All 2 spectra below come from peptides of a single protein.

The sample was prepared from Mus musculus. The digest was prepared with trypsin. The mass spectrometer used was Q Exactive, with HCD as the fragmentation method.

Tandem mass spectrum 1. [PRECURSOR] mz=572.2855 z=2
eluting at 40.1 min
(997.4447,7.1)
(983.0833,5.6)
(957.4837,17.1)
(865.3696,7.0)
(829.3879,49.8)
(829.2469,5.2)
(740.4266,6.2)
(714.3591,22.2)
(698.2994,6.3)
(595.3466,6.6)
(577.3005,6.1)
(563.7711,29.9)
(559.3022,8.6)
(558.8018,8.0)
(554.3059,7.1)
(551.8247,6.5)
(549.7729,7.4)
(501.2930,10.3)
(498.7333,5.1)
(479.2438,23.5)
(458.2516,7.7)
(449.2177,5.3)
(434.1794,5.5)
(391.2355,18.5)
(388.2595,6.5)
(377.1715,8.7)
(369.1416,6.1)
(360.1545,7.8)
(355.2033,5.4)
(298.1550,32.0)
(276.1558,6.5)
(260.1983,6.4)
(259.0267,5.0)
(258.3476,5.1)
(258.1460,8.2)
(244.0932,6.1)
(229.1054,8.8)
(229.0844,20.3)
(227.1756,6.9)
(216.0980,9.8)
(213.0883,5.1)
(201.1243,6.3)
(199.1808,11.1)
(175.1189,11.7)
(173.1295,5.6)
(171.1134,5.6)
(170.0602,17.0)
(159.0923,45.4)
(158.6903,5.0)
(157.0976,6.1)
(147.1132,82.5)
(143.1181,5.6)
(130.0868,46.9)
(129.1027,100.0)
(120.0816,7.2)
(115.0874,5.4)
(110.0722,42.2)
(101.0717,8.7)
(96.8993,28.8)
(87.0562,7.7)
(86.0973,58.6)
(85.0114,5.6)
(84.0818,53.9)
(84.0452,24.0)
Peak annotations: y1 = 147.1132; y2 = 260.1983; y3 = 391.2355; y5 = 577.3005; y6 = 714.3591; y7 = 829.3879; y8 = 957.4837; y8++ = 479.2438; b6++ = 377.1715; b8 = 997.4447; y1-H2O = 129.1027; y1-NH3 = 130.0868; b2-NH3 = 298.1550; b7-NH3++ = 434.1794; precursor-NH3++ = 563.7711; immonium K-NH3 = 84.0818; immonium L/I = 86.0973; immonium H = 110.0722; immonium W = 159.0923
Proposed peptides:
* WKDHADMLK, high, 99%

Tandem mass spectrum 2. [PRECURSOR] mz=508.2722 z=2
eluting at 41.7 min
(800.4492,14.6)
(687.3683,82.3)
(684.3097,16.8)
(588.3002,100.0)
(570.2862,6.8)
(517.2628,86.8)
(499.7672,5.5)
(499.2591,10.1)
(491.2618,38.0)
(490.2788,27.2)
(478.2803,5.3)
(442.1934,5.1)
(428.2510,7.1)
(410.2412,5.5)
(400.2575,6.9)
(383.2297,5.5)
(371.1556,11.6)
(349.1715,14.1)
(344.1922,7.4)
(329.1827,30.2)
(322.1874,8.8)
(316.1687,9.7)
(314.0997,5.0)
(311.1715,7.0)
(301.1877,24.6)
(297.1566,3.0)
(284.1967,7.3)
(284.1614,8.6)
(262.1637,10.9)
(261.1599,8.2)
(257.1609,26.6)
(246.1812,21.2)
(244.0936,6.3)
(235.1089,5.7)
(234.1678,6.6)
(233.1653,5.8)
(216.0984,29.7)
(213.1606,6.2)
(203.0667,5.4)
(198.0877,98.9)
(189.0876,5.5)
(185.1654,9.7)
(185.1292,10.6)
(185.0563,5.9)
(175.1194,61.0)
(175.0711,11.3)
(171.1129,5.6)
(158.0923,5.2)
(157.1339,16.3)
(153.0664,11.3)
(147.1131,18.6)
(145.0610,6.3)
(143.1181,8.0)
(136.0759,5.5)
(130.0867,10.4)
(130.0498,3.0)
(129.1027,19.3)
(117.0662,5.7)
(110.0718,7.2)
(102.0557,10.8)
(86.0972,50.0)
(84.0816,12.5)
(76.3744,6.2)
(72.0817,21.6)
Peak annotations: y1 = 147.1131; y3 = 349.1715; y5 = 517.2628; y6 = 588.3002; y7 = 687.3683; y8 = 800.4492; b2 = 145.0610; b3 = 216.0984; b4 = 329.1827; b5 = 428.2510; y1-H2O = 129.1027; y1-NH3 = 130.0867; y6-H2O = 570.2862; b3-H2O = 198.0877; b4-H2O = 311.1715; b5-H2O = 410.2412; a2 = 117.0662; a4 = 301.1877; a5 = 400.2575; precursor-NH3++ = 499.7672; internal VA-CO = 143.1181; internal AL-CO = 157.1339; internal VA = 171.1129; internal SD-CO = 175.0711; internal SD-H2O = 185.0563; internal AL = 185.1292; internal LV-CO = 185.1654; internal SD = 203.0667; internal LV = 213.1606; internal ALV = 284.1967; internal PASD = 371.1556; immonium V = 72.0817; immonium K-NH3 = 84.0816; immonium L/I = 86.0972
Proposed peptides:
* GSALVAPASDK, fairly high, 90%

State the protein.
Vitamin K-dependent gamma-carboxylase (Ggcx, Q9QYC7).

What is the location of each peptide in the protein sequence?
GSALVAPASDK (6-16), WKDHADMLK (437-445).

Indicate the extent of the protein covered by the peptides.
Sequence coverage: 20/757 residues, 3%.